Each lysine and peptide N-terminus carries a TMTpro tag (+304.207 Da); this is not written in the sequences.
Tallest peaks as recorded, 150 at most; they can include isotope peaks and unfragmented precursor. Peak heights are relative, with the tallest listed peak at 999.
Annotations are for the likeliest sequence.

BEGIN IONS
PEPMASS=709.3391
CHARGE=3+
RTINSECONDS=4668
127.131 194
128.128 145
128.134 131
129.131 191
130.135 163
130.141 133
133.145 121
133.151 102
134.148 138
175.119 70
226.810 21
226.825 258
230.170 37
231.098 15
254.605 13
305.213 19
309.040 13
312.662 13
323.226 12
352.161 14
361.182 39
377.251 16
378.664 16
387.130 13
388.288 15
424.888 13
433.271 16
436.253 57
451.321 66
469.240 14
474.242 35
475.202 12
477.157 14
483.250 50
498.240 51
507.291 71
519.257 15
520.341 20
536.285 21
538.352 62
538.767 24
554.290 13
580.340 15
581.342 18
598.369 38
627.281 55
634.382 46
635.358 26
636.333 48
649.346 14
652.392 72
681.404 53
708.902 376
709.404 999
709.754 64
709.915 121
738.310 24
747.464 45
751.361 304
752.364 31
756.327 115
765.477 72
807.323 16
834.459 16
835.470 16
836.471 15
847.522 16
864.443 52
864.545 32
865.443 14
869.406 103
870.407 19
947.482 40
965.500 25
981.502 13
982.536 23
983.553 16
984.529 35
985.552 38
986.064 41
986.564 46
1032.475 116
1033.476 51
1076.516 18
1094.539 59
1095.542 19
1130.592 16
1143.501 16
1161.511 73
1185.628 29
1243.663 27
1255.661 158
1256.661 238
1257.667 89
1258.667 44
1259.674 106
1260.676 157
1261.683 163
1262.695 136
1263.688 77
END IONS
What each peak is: 175.12 -> y1 +R, 361.18 -> y3 +GE, 498.24 -> y4 +H, 627.28 -> y5 +E, 756.33 -> y6 +E, 378.66 -> y6^2, 869.41 -> y7 +L, 1032.48 -> y8 +Y, 1161.51 -> y9 +E, 436.25 -> b1 +M, 507.29 -> b2 +A, 636.33 -> b3 +E, 751.36 -> b4 +D, 864.44 -> b5 +L, 965.50 -> b6 +T, 1094.54 -> b7 +E, 738.31 -> y6-H2O, 1143.50 -> y9-H2O, 947.48 -> b6-H2O, 1076.52 -> b7-H2O, 305.21 -> intact tag, 127.13 -> reporter ion, 128.13 -> reporter ion, 128.13 -> reporter ion, 129.13 -> reporter ion, 130.14 -> reporter ion, 130.14 -> reporter ion, 133.15 -> reporter ion, 133.15 -> reporter ion, 134.15 -> reporter ion, 752.36 -> b4 13C, 865.44 -> b5 13C, 870.41 -> y7 13C, 1033.48 -> y8 13C, 1095.54 -> b7 13C
Sequences that fit:
  MAEDLTEYLEEHGER (high)
Modified residues: only the fixed ones
Molecular formula: C84[13C]7H141N21[15N]2O33S
Mass error: -0.2 ppm
Share of listed intensity explained: 39%
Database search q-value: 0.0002
Order taken from the database: G13-E14

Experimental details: The digest was prepared with trypsin. Data were collected on Orbitrap Fusion Lumos.